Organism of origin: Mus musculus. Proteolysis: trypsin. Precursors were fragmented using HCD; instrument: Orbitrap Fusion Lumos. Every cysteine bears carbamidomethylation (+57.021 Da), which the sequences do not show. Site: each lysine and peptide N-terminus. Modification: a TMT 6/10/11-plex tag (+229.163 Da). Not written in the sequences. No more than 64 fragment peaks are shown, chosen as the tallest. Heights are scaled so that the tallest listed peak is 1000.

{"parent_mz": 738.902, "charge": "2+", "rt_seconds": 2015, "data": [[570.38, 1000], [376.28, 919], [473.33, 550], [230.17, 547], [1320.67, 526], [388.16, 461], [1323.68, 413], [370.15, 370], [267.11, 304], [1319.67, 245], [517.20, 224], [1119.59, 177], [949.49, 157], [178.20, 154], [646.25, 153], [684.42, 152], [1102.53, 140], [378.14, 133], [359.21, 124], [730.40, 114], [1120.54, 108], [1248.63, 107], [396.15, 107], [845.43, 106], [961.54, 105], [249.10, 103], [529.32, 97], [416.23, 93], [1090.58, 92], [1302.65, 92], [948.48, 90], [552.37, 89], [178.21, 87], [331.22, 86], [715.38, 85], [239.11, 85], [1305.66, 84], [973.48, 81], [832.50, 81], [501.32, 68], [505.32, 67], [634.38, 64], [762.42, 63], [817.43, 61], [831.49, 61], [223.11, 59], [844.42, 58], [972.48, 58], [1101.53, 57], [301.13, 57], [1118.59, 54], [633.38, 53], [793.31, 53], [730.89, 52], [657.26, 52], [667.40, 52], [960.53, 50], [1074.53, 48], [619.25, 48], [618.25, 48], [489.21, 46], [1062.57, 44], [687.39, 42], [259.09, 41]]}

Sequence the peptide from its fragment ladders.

With m/z 738.902 and charge 2+, the precursor has a neutral mass of 1475.789 Da.

y series from the C-terminal end, starting value H2O + H+ (19.018):
y1 376.28: +357.26 = K(+229.16)
y2 505.32: +129.04 = E
y3 633.38: +128.06 = Q
y4 762.42: +129.04 = E
y(n) 948.48: +186.06 = a gap that could be W, or A + D, or E + G
y(n) 1118.59: +170.11 = a gap that could be A + V, or G + L/I
Going from the last y ion to the whole peptide (MH+): 358.21 = E with the terminal +229.16

In the b series, reading runs from the N-terminus and begins at a proton (1.007):
b1 359.21: +358.20 = E with the terminal +229.16
b2 416.23: +57.02 = G
b3 529.32: +113.09 = L/I
b(n) 715.38: +186.06 = a gap that could be W, or A + D, or E + G
b(n) 844.42: +129.04 = E
b(n) 972.48: +128.06 = Q
b(n) 1101.53: +129.05 = E
From the last b ion up to MH+ less water: 357.26 = K(+229.16)

From these steps alone: EGL<186.06>EQEK. L stands for leucine or isoleucine, which have the same mass.

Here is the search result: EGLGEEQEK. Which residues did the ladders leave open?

186.06: GE, 186.064 by calculation
The peptide's calculated mass is 1475.787 Da.

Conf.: high
Annotated peaks: 230.17 tag ion, 331.22 a1+, 359.21 b1+, 376.28 y1+, 416.23 b2+, 501.32 a3+, 505.32 y2+, 529.32 b3+, 633.38 y3+, 687.39 a5+, 715.38 b5+, 762.42 y4+, 844.42 b6+, 948.48 y6+, 972.48 b7+, 1101.53 b8+, 1118.59 y8+